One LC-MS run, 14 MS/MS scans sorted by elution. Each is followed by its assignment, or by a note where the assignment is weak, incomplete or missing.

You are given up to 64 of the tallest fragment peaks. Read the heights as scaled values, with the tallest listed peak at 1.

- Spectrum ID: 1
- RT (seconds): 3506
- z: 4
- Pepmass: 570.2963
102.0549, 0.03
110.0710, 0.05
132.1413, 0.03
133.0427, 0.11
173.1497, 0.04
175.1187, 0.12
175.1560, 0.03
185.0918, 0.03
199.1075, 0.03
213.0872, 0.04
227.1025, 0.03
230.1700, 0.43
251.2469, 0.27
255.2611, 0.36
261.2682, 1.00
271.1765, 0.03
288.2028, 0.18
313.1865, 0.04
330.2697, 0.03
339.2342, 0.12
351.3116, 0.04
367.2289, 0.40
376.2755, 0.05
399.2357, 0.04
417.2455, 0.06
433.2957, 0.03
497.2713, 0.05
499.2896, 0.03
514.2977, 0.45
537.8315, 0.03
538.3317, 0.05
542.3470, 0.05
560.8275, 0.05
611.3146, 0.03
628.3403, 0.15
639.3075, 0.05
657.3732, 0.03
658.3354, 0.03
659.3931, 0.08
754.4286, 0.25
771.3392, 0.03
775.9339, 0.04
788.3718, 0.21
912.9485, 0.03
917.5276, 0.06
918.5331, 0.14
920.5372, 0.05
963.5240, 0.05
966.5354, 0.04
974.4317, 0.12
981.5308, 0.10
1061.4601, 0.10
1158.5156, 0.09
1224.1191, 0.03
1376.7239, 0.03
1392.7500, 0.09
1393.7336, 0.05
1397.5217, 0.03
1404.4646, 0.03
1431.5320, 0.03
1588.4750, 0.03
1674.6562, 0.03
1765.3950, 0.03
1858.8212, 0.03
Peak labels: 175.1187 (y1+); 288.2028 (y2+); 417.2455 (y3+); 514.2977 (y4+); 628.3403 (y5+); 788.3718 (y6+); 974.4317 (y8+); 1061.4601 (y9+); 1158.5156 (y10+); 367.2289 (b1+); 560.8275 (b6++); 271.1765 (y2-NH3+); 399.2357 (y3-H2O+); 497.2713 (y4-NH3+); 611.3146 (y5-NH3+); 771.3392 (y6-NH3+); 339.2342 (a1+); 542.3470 (internal PSK[+229.1629]); 657.3732 (internal SK[+229.1629]PD); 754.4286 (internal PSK[+229.1629]PD); 102.0549 (immonium E); 110.0710 (immonium H); 133.0427 (immonium C(cam)); 230.1700 (intact tag)
Possible identities:
* [+229.1629]-HPSK[+229.1629]PDPSGEC[+57.0215]NPELR [0.99]
Bonds covered: 10 of 15 | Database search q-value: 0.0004

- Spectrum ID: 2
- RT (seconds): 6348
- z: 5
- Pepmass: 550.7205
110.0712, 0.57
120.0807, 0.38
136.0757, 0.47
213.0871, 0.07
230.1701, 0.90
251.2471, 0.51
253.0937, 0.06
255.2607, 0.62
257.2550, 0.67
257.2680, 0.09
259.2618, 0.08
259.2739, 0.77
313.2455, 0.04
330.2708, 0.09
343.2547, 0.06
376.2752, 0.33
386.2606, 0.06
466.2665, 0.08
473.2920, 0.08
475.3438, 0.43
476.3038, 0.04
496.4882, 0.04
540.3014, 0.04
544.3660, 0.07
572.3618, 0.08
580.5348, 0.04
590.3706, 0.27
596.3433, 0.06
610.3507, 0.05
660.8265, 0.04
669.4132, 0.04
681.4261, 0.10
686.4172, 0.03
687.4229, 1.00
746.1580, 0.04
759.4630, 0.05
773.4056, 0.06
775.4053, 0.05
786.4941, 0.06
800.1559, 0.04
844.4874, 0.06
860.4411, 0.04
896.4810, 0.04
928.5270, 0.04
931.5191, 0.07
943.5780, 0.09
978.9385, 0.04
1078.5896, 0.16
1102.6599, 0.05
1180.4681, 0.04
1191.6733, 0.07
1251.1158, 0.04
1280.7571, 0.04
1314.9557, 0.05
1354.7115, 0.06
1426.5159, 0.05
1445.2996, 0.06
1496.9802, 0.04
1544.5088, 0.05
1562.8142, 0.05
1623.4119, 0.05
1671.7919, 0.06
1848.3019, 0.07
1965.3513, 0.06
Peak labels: 376.2752 (y1+); 475.3438 (y2+); 590.3706 (y3+); 687.4229 (y4+); 786.4941 (y5+); 931.5191 (b4+); 466.2665 (b4++); 1078.5896 (b5+); 1191.6733 (b6+); 596.3433 (b6++); 572.3618 (y3-H2O+); 669.4132 (y4-H2O+); 213.0871 (internal PD); 253.0937 (internal HD); 473.2920 (internal DK[+229.1629]); 610.3507 (internal HDK[+229.1629]); 110.0712 (immonium H); 120.0807 (immonium F); 136.0757 (immonium Y); 230.1701 (intact tag)
Possible identities:
* [+229.1629]-K[+229.1629]DNDFIYHDK[+229.1629]VPDVK[+229.1629] [0.98]
Bonds covered: 8 of 14 | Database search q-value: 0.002 | Protein match: Programmed cell death 6-interacting protein (MGAL_10B068196, A0A8B6D9E3)

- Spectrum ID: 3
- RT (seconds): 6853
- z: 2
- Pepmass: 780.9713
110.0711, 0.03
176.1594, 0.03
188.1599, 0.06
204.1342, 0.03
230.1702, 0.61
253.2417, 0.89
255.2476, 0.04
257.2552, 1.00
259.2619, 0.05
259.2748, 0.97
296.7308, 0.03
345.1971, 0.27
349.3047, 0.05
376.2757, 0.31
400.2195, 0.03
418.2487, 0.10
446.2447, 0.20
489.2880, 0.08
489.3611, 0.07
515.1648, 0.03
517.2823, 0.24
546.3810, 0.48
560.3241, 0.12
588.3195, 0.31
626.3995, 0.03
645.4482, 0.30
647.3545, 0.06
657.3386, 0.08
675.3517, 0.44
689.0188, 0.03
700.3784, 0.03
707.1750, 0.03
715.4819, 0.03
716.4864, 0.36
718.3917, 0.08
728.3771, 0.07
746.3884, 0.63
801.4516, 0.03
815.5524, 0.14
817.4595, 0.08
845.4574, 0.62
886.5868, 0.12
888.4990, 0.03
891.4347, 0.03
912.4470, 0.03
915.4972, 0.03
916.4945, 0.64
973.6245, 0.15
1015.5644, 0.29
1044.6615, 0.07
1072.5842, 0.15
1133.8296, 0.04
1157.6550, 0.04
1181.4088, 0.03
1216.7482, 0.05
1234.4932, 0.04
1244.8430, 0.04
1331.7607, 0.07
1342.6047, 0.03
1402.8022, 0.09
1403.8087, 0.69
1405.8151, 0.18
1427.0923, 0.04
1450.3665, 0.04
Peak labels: 376.2757 (y1+); 489.3611 (y2+); 546.3810 (y3+); 645.4482 (y4+); 716.4864 (y5+); 815.5524 (y6+); 886.5868 (y7+); 973.6245 (y8+); 1044.6615 (y9+); 1216.7482 (y11+); 345.1971 (b1+); 446.2447 (b2+); 517.2823 (b3+); 588.3195 (b4+); 675.3517 (b5+); 746.3884 (b6+); 845.4574 (b7+); 916.4945 (b8+); 1015.5644 (b9+); 1072.5842 (b10+); 657.3386 (b5-H2O+); 728.3771 (b6-H2O+); 418.2487 (a2+); 489.2880 (a3+); 560.3241 (a4+); 647.3545 (a5+); 718.3917 (a6+); 817.4595 (a7+); 888.4990 (a8+); 230.1702 (intact tag)
Possible identities:
* [+229.1629]-DTAASAVAVGLK[+229.1629] [0.99]
Bonds covered: 11 of 11 | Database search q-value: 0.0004 | Protein match: Trifunctional enzyme subunit alpha, mitochondrial (MGAL_10B033388, A0A8B6CMG1)

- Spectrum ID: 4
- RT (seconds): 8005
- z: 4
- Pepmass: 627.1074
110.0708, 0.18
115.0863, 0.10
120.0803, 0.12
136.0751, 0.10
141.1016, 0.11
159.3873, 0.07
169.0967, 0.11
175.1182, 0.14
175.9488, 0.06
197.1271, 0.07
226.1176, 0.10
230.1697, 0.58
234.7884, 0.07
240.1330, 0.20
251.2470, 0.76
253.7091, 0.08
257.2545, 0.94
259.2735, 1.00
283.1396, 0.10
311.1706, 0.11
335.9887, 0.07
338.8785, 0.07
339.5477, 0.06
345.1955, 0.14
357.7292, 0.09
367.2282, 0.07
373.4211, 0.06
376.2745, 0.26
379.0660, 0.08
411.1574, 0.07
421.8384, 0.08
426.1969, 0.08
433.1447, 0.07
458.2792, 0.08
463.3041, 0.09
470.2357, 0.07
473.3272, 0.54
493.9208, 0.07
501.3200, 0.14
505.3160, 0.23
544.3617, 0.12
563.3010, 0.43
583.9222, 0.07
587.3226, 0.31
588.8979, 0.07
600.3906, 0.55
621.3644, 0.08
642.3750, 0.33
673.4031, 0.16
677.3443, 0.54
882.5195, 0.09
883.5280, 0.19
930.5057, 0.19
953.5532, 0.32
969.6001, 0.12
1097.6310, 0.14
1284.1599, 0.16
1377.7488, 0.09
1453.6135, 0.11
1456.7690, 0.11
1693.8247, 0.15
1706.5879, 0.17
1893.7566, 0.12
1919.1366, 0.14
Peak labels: 376.2745 (y1+); 473.3272 (y2+); 544.3617 (y3+); 673.4031 (y4+); 930.5057 (y7+); 501.3200 (b3+); 600.3906 (b4+); 882.5195 (b8+); 953.5532 (b9+); 563.3010 (y10-H2O++); 226.1176 (internal PAG); 240.1330 (internal AAP); 283.1396 (internal PAGG); 311.1706 (internal AAAP); 426.1969 (internal PAAAD); 230.1697 (intact tag)
Possible identities:
* [+229.1629]-LASVPAGGAVAAAPAAADAAEAPK[+229.1629] [0.90]
Bonds covered: 9 of 23 | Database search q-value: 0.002 | Protein match: Large ribosomal subunit protein P2 (p2, B6ZCB1)

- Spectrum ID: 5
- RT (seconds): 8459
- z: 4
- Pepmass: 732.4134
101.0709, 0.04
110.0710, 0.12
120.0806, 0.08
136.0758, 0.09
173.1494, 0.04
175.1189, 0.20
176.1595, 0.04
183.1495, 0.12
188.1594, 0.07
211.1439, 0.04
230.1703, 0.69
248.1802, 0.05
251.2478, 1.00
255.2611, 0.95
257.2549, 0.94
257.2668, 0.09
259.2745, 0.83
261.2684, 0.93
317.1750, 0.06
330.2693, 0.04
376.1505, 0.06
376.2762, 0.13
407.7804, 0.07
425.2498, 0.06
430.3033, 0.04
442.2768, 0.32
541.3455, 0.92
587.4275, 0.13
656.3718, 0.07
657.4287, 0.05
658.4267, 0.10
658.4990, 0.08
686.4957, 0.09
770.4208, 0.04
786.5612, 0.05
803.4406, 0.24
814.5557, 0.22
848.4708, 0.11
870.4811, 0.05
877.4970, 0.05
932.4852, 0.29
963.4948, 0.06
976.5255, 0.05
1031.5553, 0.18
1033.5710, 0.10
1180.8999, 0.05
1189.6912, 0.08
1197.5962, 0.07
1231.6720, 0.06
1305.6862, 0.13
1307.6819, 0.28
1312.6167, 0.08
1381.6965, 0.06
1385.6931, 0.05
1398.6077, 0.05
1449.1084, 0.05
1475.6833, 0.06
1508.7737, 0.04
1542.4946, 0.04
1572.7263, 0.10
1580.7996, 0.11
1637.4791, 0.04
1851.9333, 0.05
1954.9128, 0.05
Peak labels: 175.1189 (y1+); 442.2768 (y4+); 541.3455 (y5+); 656.3718 (y6+); 803.4406 (y7+); 932.4852 (y8+); 1031.5553 (y9+); 587.4275 (b1+); 686.4957 (b2+); 814.5557 (b3+); 407.7804 (b3++); 1189.6912 (b6+); 425.2498 (y4-NH3+); 658.4990 (a2+); 786.5612 (a3+); 376.1505 (internal PYD); 101.0709 (immonium Q); 120.0806 (immonium F); 136.0758 (immonium Y); 230.1703 (intact tag)
Possible identities:
* [+229.1629]-K[+229.1629]VQPYDAYDK[+229.1629]VEFDVPIGR [0.99]
Bonds covered: 11 of 18 | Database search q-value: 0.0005 | Protein match: Complex I-49kD (MGAL_10B067506, A0A8B6F6I0)

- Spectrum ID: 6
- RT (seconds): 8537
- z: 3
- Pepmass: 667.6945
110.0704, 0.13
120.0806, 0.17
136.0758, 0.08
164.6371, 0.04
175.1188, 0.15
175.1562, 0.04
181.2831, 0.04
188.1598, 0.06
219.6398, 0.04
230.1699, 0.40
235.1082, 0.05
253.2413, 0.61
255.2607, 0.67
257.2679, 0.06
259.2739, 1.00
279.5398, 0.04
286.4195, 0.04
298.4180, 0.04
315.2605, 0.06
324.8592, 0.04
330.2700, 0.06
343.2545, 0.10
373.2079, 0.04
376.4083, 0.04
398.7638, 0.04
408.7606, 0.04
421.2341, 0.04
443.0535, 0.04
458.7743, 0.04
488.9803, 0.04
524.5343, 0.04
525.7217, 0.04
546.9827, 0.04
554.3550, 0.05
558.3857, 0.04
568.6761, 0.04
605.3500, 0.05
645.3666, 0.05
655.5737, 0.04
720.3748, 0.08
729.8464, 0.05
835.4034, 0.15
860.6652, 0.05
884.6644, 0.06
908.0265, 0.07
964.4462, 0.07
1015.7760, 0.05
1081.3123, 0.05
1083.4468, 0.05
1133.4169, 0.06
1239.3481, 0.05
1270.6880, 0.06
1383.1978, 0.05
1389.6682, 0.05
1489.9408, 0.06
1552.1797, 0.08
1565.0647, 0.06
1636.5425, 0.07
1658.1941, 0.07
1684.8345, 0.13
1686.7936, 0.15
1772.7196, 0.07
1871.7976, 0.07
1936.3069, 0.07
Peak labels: 175.1188 (y1+); 343.2545 (b1+); 605.3500 (b3+); 720.3748 (b4+); 835.4034 (b5+); 964.4462 (b6+); 315.2605 (a1+); 120.0806 (immonium F); 230.1699 (intact tag)
Possible identities:
* [+229.1629]-LFDDDETGK[+229.1629]ISFR [0.90]
Bonds covered: 6 of 12 | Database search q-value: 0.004 | Protein match: Centrin-1 (MGAL_10B060771, A0A8B6BX68)

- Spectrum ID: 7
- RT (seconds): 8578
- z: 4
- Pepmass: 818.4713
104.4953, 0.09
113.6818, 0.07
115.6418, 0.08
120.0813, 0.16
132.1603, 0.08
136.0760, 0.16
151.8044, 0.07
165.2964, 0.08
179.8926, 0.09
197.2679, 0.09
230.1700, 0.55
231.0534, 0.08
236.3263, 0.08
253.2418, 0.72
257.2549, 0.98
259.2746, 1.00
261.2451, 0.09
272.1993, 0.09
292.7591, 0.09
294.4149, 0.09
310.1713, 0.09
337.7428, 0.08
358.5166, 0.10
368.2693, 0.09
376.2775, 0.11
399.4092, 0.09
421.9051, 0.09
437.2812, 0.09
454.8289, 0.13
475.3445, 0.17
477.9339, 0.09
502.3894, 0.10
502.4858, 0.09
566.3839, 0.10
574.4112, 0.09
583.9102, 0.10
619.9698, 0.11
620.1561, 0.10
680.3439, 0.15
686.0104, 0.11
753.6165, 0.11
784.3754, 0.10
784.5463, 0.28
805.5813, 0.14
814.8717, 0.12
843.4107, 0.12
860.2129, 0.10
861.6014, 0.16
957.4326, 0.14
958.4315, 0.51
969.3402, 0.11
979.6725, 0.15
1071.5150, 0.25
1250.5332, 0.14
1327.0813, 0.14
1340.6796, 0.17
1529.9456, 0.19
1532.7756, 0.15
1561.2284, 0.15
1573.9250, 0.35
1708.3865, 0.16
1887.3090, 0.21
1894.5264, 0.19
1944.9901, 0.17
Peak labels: 376.2775 (y1+); 1573.9250 (y10+); 680.3439 (b4+); 843.4107 (b5+); 958.4315 (b6+); 1071.5150 (b7+); 1340.6796 (b10+); 136.0760 (immonium Y); 230.1700 (intact tag)
Possible identities:
* [+229.1629]-ETGYYDLLGVK[+229.1629]PTSTPDEIK[+229.1629]K[+229.1629] [0.90]
Bonds covered: 7 of 20 | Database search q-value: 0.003 | Protein match: DnaJ homolog subfamily A member 1 (MGAL_10B072769, A0A8B6BTV6)

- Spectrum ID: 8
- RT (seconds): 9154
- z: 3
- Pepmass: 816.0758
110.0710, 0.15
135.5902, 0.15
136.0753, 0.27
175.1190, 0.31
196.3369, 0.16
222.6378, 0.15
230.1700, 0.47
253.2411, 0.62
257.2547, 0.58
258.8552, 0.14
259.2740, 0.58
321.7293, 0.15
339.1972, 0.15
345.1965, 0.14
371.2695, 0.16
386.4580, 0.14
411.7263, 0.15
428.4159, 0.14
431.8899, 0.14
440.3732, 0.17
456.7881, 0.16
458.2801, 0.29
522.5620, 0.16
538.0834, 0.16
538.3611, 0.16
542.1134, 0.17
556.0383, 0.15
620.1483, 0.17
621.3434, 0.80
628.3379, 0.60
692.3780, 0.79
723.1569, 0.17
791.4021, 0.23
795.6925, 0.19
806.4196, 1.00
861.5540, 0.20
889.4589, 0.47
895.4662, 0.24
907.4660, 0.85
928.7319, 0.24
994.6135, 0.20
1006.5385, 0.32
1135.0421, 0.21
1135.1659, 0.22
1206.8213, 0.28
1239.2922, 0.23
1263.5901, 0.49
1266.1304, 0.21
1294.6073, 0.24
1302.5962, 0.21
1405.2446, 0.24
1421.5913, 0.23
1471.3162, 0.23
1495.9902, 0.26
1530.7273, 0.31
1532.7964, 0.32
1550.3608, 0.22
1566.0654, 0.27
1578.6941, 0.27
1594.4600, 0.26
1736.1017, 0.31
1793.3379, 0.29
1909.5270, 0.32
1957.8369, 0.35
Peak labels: 175.1190 (y1+); 628.3379 (y6+); 791.4021 (y7+); 345.1965 (b1+); 458.2801 (b2+); 621.3434 (b3+); 692.3780 (b4+); 806.4196 (b5+); 907.4660 (b6+); 1006.5385 (b7+); 1263.5901 (y13-CH4SO+); 889.4589 (b6-H2O+); 136.0753 (immonium Y); 230.1700 (intact tag)
Possible identities:
* [+229.1629]-DLYANTVLSGGSTM[+15.9949]YPGIADR [0.99]
Bonds covered: 10 of 20 | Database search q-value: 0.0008

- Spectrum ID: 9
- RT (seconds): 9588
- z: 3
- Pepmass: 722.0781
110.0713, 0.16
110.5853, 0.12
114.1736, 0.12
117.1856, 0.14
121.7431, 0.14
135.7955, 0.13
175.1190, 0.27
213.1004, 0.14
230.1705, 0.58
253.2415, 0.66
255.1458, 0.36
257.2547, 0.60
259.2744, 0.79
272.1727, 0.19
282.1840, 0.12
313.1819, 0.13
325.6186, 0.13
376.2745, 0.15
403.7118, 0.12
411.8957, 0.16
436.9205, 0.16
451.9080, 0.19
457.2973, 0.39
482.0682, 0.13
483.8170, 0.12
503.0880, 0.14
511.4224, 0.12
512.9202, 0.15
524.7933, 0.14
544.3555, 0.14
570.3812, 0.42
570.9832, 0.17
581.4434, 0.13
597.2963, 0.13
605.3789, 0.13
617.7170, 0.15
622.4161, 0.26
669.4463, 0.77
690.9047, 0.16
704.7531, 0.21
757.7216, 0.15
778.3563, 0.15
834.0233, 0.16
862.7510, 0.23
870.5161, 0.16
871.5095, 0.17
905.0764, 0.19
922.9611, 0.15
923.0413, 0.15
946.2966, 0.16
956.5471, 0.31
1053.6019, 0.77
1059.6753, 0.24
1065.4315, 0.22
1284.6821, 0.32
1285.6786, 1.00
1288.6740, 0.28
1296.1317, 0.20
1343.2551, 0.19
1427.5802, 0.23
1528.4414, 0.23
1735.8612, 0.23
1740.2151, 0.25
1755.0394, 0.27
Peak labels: 175.1190 (y1+); 272.1727 (y2+); 956.5471 (y9+); 1053.6019 (y10+); 457.2973 (b2+); 570.3812 (b3+); 669.4463 (b4+); 255.1458 (y2-NH3+); 230.1705 (intact tag)
Possible identities:
* [+229.1629]-NLIVPTEDPSGQSIVLPR [0.90]
Bonds covered: 7 of 17 | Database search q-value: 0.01 | Protein match: Cilia- and flagella-associated protein 45 (MGAL_10B036346, A0A8B6EZW6)

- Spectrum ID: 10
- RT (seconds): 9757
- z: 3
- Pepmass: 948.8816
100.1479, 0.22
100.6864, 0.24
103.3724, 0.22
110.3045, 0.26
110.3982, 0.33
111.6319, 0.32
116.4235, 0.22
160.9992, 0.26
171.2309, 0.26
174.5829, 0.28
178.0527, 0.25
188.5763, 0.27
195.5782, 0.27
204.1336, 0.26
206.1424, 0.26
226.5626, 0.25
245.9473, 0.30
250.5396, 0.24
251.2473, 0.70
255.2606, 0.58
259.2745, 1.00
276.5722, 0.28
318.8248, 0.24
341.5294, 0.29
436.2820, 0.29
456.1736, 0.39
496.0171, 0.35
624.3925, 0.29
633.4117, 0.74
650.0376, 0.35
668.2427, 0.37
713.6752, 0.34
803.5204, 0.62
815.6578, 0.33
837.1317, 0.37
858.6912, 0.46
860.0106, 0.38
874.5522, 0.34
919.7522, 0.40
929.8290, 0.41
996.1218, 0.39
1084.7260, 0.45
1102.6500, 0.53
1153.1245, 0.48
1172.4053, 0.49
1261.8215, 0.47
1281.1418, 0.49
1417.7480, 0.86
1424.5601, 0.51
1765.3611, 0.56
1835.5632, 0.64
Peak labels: 633.4117 (y4+); 803.5204 (y6+); 874.5522 (y7+); 1102.6500 (y9+); 1417.7480 (b9+)
Possible identities:
* [+229.1629]-TK[+229.1629]EEAGDIDILVNNAGIVTGK[+229.1629] [0.90]
Bonds covered: 5 of 20 | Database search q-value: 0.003 | Protein match: All-trans-retinol dehydrogenase (NAD+) (MGAL_10B071857, A0A8B6CKL4)

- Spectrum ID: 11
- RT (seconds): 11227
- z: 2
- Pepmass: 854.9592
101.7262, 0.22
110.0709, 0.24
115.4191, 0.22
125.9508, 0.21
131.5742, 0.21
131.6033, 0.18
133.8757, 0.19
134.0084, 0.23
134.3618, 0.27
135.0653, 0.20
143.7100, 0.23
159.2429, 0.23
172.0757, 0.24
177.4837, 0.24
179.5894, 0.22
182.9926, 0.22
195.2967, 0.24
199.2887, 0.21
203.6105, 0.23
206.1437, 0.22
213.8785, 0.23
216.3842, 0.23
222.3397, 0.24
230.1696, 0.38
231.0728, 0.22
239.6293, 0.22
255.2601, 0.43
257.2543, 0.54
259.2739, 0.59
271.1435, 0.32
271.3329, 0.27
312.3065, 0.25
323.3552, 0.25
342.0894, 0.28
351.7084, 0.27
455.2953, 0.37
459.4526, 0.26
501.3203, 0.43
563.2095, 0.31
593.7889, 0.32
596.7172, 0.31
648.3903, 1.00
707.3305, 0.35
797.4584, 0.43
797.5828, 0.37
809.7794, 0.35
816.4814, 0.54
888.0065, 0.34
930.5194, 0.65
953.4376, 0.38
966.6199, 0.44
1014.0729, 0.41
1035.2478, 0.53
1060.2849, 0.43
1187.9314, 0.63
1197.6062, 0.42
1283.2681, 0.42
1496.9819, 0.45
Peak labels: 501.3203 (b3+); 648.3903 (b4+); 816.4814 (b6+); 930.5194 (b7+); 230.1696 (intact tag)
Possible identities:
* [+229.1629]-TGLFPANYVELQQ [0.25]

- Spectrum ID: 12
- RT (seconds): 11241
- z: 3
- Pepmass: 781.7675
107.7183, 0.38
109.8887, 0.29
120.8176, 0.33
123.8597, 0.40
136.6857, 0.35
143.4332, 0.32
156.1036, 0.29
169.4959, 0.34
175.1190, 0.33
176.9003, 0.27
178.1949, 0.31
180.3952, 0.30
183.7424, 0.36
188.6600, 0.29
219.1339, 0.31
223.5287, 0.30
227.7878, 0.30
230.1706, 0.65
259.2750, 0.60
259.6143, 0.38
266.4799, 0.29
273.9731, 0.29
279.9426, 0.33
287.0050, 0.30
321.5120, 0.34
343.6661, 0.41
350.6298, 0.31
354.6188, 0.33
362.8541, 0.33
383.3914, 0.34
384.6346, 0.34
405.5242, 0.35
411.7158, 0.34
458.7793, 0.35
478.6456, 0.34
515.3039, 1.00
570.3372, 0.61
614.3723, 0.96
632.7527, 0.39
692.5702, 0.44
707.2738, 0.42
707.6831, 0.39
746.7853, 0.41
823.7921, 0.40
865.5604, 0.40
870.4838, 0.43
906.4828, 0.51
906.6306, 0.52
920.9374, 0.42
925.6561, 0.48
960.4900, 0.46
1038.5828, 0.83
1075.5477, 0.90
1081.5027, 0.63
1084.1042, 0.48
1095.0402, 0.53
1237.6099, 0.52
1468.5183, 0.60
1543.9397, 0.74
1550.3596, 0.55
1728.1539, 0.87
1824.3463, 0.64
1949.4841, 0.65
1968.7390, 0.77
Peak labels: 175.1190 (y1+); 570.3372 (y5+); 1075.5477 (y9+); 515.3039 (b3+); 614.3723 (b4+); 870.4838 (b6+); 906.4828 (y16-NH3++); 1038.5828 (b8-H2O+); 230.1706 (intact tag)
Possible identities:
* [+229.1629]-GIDVQQVSLVINYDLPANR [0.90]
Bonds covered: 6 of 18 | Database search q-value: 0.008 | Protein match: RNA helicase (MGAL_10B032389, A0A8B6F7Z1)

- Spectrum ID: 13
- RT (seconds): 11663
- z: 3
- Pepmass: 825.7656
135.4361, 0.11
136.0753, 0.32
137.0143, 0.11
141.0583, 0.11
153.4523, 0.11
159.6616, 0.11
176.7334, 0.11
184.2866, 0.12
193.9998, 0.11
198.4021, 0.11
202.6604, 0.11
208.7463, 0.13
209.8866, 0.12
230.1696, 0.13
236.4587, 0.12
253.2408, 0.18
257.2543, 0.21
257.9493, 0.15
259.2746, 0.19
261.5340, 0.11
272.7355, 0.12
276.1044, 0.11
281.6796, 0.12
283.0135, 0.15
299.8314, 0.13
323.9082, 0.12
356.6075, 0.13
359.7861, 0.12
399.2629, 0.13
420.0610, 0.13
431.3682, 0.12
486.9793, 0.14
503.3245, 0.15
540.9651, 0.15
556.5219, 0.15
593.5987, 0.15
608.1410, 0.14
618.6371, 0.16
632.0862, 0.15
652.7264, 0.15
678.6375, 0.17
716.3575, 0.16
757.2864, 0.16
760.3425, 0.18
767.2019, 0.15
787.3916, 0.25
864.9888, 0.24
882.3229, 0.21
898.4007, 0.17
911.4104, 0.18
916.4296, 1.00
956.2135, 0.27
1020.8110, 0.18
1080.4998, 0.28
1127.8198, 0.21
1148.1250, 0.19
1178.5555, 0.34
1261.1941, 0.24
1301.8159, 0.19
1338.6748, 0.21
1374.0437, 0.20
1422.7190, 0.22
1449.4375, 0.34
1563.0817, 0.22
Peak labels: 716.3575 (b5+); 787.3916 (b6+); 916.4296 (b7+); 1178.5555 (b9+); 136.0753 (immonium Y); 230.1696 (intact tag)
Possible identities:
* [+229.1629]-WGDAGAEYVVESTGVFTTK[+229.1629] [0.60]

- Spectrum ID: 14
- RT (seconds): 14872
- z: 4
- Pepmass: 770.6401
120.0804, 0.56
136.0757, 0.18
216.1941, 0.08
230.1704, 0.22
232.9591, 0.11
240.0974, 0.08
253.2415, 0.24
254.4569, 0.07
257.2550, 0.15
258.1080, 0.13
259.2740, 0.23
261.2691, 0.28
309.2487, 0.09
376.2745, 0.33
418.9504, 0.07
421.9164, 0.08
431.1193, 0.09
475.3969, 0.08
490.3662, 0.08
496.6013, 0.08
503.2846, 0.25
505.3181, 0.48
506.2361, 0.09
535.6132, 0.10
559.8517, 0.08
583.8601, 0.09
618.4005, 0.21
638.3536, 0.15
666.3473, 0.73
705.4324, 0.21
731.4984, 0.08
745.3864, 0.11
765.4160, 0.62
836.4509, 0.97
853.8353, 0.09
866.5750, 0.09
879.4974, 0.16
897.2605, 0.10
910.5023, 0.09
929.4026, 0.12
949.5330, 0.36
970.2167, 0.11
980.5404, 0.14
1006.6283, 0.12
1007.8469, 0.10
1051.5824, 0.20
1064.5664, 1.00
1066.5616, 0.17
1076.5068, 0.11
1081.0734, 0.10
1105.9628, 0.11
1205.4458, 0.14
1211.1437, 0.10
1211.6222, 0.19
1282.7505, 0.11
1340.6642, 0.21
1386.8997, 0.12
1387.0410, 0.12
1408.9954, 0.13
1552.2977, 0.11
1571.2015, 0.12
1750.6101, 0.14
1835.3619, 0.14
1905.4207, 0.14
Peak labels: 376.2745 (y1+); 505.3181 (y2+); 618.4005 (y3+); 705.4324 (y4+); 879.4974 (y6+); 980.5404 (y7+); 1051.5824 (y8+); 503.2846 (b2+); 666.3473 (b3+); 765.4160 (b4+); 836.4509 (b5+); 949.5330 (b6+); 1064.5664 (b7+); 1211.6222 (b8+); 1340.6642 (b9+); 638.3536 (a3+); 240.0974 (internal EQ-H2O); 258.1080 (internal EQ); 120.0804 (immonium F); 136.0757 (immonium Y); 230.1704 (intact tag)
Possible identities:
* [+229.1629]-LC[+57.0215]YVALDFEQEMQTAATSSSLEK[+229.1629] [0.99]
Bonds covered: 15 of 22 | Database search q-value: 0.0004 | Protein match: Actin beta/gamma 1 (MGAL_10B046341, A0A8B6ERS1)

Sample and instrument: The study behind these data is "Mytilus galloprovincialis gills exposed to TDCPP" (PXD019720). Sample from Mytilus galloprovincialis. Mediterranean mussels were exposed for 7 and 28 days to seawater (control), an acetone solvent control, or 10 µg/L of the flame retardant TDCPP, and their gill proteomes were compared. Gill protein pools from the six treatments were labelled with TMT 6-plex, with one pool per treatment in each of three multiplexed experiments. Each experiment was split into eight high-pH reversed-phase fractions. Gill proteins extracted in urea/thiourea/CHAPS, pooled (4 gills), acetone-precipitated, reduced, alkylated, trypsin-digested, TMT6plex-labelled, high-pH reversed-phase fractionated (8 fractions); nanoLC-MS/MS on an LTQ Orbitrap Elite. The sample: run type: fraction series; material: gills; mixed conditions: control, solvent control (acetone) and TDCPP 10 µg/L at 7 and 28 days; extract: high pH reversed-phase peptide fraction; fraction: fraction 5. Cleavage enzyme: trypsin. MS used: LTQ Orbitrap Elite.